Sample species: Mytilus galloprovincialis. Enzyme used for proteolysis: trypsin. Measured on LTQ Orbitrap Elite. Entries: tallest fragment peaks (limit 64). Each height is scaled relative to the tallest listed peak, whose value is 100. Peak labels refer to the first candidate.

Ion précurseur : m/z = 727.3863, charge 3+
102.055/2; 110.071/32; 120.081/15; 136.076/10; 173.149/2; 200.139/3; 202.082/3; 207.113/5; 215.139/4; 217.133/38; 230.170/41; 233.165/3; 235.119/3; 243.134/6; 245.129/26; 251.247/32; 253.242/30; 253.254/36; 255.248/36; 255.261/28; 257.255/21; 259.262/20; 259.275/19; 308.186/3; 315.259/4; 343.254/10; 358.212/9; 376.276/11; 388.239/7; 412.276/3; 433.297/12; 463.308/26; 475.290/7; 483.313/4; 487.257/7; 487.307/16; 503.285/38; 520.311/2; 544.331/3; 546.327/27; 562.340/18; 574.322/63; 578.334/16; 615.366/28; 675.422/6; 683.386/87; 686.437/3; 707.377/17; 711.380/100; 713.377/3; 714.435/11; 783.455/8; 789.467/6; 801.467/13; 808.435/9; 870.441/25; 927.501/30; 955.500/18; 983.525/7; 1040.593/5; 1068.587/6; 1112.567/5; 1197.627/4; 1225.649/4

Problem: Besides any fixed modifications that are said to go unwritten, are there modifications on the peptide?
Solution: Yes. What should be reported: a TMT 6/10/11-plex tag on the N-terminus, carbamidomethylation on C2 and a TMT 6/10/11-plex tag on K14.

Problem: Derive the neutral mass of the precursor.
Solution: (m/z − 1.00728) × 3 = 2179.137 Da.

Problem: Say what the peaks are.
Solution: {"376.276": "y1 +K[TMT6plex]", "463.308": "y2 +S", "578.334": "y3 +D", "707.377": "y4 +E", "870.441": "y5 +Y", "983.525": "y6 +I", "1112.567": "y7 +E", "1225.649": "y8 +L", "343.254": "b1 +[TMT6plex]-L", "503.285": "b2 +C[Carbamidomethyl]", "574.322": "b3 +A", "711.380": "b4 +H", "808.435": "b5 +P", "955.500": "b6 +F", "1068.587": "b7 +L", "1197.627": "b8 +E", "315.259": "a1", "475.290": "a2", "546.327": "a3", "683.386": "a4", "927.501": "a6", "1040.593": "a7", "215.139": "internal LE-CO", "217.133": "internal PF-CO", "235.119": "internal HP", "243.134": "internal LE", "245.129": "internal PF", "358.212": "internal PFL", "487.257": "internal PFLE", "102.055": "immonium E", "110.071": "immonium H", "120.081": "immonium F", "136.076": "immonium Y", "230.170": "tag ion"}

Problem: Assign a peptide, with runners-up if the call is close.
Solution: [TMT6plex]-LC[Carbamidomethyl]AHPFLEIYEDSK[TMT6plex]
Probability: 99%
Also possible: -
Probable second peptide in the scan: [TMT6plex]-SAVQVSFESNLNIEGK[TMT6plex] (3+, m/z 727.40): b2 388.239, y2 433.297, b3 487.307, y3 562.340, b4 615.366, y4 675.422, b5 714.435, y5 789.467, b6 801.467